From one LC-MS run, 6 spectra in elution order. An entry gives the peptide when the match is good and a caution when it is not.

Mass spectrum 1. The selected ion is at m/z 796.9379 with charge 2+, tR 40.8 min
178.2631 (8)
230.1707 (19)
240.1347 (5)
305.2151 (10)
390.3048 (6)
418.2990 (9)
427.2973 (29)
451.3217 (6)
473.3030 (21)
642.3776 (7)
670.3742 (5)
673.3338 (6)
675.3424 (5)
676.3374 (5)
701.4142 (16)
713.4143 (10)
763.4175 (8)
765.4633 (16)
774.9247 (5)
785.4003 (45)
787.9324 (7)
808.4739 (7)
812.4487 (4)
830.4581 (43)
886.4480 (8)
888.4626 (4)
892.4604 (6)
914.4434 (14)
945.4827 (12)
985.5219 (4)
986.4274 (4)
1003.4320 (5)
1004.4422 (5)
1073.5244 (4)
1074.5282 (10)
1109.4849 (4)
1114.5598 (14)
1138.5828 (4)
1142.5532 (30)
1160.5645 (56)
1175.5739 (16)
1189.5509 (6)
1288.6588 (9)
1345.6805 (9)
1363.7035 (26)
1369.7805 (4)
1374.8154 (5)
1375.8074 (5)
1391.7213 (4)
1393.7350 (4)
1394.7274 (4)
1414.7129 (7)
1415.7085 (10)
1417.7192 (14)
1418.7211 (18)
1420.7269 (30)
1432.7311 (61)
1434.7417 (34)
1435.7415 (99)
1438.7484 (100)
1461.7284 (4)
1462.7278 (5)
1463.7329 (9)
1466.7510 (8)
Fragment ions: [(305.2151, "whole tag"), (390.3048, "a_1"), (418.2990, "b_1"), (451.3217, "y_1"), (763.4175, "b_4"), (787.9324, "p-H2O(2+)"), (812.4487, "y_4-H2O"), (830.4581, "y_4"), (886.4480, "a_5"), (914.4434, "b_5"), (945.4827, "y_5"), (1074.5282, "y_6"), (1114.5598, "a_7"), (1142.5532, "b_7"), (1175.5739, "y_7")]
Leading candidate: [TMTpro]-LTEDEVEK[TMTpro], carrying a sodium ion in place of a proton (+21.982 Da) at an undetermined site (0.90)
Precursor neutral mass: 1591.861 Da

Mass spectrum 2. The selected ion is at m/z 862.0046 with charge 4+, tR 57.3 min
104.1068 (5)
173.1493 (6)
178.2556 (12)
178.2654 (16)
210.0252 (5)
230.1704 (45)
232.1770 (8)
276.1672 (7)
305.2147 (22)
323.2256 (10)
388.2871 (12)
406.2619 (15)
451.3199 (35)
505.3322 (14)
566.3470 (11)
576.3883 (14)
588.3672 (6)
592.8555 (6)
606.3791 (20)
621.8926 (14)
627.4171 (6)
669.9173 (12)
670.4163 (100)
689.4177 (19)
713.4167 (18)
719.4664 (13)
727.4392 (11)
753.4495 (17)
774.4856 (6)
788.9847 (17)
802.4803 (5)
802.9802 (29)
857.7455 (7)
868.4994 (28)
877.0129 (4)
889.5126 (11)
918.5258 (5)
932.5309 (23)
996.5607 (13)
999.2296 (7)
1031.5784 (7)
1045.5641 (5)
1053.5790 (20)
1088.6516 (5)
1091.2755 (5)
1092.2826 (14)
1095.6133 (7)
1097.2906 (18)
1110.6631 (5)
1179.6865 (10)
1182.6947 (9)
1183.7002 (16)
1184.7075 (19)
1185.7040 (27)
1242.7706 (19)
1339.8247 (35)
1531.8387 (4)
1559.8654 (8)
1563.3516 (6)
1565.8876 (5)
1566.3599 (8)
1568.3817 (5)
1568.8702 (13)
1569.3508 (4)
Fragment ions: [(305.2147, "whole tag"), (406.2619, "b_1"), (451.3199, "y_1"), (505.3322, "b_2"), (566.3470, "y_2"), (576.3883, "b_5(2+)"), (588.3672, "b_3-H2O"), (606.3791, "b_3"), (621.8926, "y_5(2+)"), (627.4171, "int(PPK[TMTpro])"), (670.4163, "y_6(2+)"), (689.4177, "b_7(2+)"), (713.4167, "y_3"), (719.4664, "b_4"), (727.4392, "y_7(2+)"), (753.4495, "b_8(2+)"), (774.4856, "int(PPK[TMTpro]F)"), (802.9802, "b_9(2+)"), (857.7455, "p-NH3(4+)"), (868.4994, "b_10(2+)"), (889.5126, "int(PPK[TMTpro]FD)"), (932.5309, "b_11(2+)"), (996.5607, "b_12(2+)"), (1053.5790, "b_13(2+)"), (1242.7706, "y_5"), (1339.8247, "y_6")]
Leading candidate: [TMTpro]-TVTIK[TMTpro]ED[Dehydrated]QVMQQNPPK[TMTpro]FDK[TMTpro] (0.50); else [TMTpro]-TVTIK[TMTpro]E[Dehydrated]DQVMQQNPPK[TMTpro]FDK[TMTpro] (0.40)
Positional isomers that this scan does not fully resolve.
Precursor neutral mass: 3443.989 Da

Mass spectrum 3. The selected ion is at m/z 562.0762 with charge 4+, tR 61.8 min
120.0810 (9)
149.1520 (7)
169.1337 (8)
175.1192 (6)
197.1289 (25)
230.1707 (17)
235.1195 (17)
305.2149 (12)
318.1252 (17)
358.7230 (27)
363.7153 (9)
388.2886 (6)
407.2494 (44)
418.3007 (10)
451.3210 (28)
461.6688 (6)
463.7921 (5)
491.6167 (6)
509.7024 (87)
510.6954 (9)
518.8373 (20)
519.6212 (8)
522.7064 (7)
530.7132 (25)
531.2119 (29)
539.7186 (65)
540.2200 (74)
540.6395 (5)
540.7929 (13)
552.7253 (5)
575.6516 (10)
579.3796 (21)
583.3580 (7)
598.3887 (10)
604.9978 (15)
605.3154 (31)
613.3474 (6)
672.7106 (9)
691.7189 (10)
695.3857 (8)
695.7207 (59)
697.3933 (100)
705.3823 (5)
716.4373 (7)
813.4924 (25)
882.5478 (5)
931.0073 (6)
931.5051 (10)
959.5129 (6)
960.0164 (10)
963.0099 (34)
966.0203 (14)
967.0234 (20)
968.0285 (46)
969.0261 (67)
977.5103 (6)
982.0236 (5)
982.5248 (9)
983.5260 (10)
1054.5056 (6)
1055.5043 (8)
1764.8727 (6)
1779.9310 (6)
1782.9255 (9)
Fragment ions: nothing assigned
Leading candidate: unknown
Precursor neutral mass: 2244.276 Da

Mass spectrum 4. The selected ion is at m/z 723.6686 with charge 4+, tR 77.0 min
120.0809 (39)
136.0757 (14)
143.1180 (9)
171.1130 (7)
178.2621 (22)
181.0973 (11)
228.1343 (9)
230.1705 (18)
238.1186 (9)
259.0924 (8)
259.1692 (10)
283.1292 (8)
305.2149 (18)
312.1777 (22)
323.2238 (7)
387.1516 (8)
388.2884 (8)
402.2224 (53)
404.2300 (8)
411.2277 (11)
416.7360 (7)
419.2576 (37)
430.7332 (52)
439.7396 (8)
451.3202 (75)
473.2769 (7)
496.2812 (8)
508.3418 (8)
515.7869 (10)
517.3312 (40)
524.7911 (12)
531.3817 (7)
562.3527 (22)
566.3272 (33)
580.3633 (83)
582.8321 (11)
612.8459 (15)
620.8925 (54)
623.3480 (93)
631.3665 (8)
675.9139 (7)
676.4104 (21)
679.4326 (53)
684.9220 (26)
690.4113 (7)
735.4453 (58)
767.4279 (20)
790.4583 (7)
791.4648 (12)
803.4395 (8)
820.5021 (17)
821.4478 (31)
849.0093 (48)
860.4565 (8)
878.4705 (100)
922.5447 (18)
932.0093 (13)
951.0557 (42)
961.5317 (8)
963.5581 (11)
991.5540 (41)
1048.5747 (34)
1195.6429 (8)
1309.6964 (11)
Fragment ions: [(120.0809, "imm F"), (143.1180, "int(GI-CO)"), (171.1130, "int(GI)"), (228.1343, "int(GIG)"), (305.2149, "whole tag"), (419.2576, "b_1"), (451.3202, "y_1"), (562.3527, "int(EK[TMTpro])"), (566.3272, "b_2"), (620.8925, "y_5(2+)"), (623.3480, "b_3"), (675.9139, "y_6-H2O(2+)"), (676.4104, "y_6-NH3(2+)"), (684.9220, "y_6(2+)"), (735.4453, "y_7(2+)"), (803.4395, "b_5-H2O"), (820.5021, "y_9(2+)"), (821.4478, "b_5"), (849.0093, "y_10(2+)"), (860.4565, "b_6-H2O"), (878.4705, "b_6"), (922.5447, "y_11(2+)"), (951.0557, "y_12(2+)"), (963.5581, "a_7"), (991.5540, "b_7"), (1048.5747, "b_8"), (1195.6429, "b_9"), (1309.6964, "b_11")]
Leading candidate: [TMTpro]-NFGPTGIGFGGLTQQ[Deamidated]VEK[TMTpro]K[TMTpro] (0.70); else [TMTpro]-NFGPTGIGFGGLTQ[Deamidated]QVEK[TMTpro]K[TMTpro] (0.20)
Positional isomers that this scan does not fully resolve.
Precursor neutral mass: 2890.645 Da

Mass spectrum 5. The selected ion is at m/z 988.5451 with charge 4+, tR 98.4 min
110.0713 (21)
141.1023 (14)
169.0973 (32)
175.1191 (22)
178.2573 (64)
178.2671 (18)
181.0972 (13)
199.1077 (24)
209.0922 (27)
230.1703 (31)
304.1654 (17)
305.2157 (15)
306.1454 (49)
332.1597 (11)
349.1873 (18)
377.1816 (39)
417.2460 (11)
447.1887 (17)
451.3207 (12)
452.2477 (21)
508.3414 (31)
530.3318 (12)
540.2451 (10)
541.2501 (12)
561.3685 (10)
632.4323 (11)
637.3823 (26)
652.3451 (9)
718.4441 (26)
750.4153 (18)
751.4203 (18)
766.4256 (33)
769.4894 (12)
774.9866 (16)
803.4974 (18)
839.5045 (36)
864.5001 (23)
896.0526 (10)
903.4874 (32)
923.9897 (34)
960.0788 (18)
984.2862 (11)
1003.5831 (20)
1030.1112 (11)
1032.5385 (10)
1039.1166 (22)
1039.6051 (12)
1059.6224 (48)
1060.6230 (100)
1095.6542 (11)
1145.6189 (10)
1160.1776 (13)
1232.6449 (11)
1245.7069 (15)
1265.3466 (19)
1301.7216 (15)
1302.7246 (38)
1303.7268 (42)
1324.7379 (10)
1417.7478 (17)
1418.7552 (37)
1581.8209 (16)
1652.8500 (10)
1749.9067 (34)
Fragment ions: [(110.0713, "imm H"), (305.2157, "whole tag"), (451.3207, "y_1"), (452.2477, "y_5(2+)"), (508.3414, "y_2"), (561.3685, "b_2"), (637.3823, "y_3"), (652.3451, "y_9(2+)"), (718.4441, "b_7(2+)"), (766.4256, "y_4"), (774.9866, "b_8(2+)"), (803.4974, "b_4"), (839.5045, "b_9(2+)"), (896.0526, "b_10(2+)"), (903.4874, "y_5"), (960.0788, "b_11(2+)"), (984.2862, "p-NH3(4+)"), (1003.5831, "b_6"), (1030.1112, "b_13-H2O(2+)"), (1032.5385, "y_6"), (1039.1166, "b_13(2+)"), (1095.6542, "b_14(2+)"), (1145.6189, "y_7"), (1160.1776, "b_15(2+)"), (1232.6449, "y_8"), (1324.7379, "b_18(2+)")]
Leading candidate: K[TMTpro]QLEAEK[TMTpro]LELQSALEEAEASLEHEEGK[TMTpro] (0.55); else [TMTpro]-KQLEAEK[TMTpro]LELQSALEEAEASLEHEEGK[TMTpro] (0.45)
Positional isomers that this scan does not fully resolve.
Precursor neutral mass: 3950.151 Da

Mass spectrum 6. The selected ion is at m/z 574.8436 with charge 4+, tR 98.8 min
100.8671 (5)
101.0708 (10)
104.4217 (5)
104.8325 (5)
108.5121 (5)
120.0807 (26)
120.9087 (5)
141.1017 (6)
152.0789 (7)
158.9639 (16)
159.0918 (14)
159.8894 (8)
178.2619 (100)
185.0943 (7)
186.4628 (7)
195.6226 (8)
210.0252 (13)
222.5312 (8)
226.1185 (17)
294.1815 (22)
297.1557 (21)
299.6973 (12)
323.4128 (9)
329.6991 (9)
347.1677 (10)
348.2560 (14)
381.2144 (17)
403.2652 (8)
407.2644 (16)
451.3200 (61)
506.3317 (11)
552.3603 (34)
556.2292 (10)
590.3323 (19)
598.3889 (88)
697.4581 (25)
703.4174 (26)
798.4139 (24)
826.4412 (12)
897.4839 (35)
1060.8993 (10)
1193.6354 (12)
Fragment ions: [(101.0708, "imm Q"), (120.0807, "imm F"), (141.1017, "a_2"), (185.0943, "int(PS)"), (226.1185, "int(PQ)"), (294.1815, "int(PPV)"), (297.1557, "int(PQA)"), (299.6973, "y_2(2+)"), (381.2144, "int(PPSV)"), (407.2644, "int(PPVL)"), (451.3200, "y_1"), (506.3317, "int(PPVLV)"), (552.3603, "y_7(2+)"), (590.3323, "int(PQAPPV)"), (598.3889, "y_2"), (697.4581, "y_3"), (798.4139, "b_8"), (897.4839, "b_9"), (1193.6354, "b_12")]
Leading candidate: APPSVFAQVPQAPPVLVFK[TMTpro] (0.90)
Monoisotopic mass: 2295.3316 Da
Bond coverage: 6 of 18
Precursor neutral mass: 2295.345 Da
Order not fixed by the main ion series: A1-Q8, P10-A12, P13-L16

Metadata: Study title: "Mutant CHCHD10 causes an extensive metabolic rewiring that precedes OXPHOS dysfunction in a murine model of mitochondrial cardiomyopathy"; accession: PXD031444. Sample source (organism): Mus musculus. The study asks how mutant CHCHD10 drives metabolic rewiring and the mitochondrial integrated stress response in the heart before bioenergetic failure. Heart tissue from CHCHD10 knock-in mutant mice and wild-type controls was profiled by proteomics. Experimental condition: material: heart. Protease for the digest: trypsin. MS instrument: Orbitrap Fusion Lumos | fragmentation: HCD.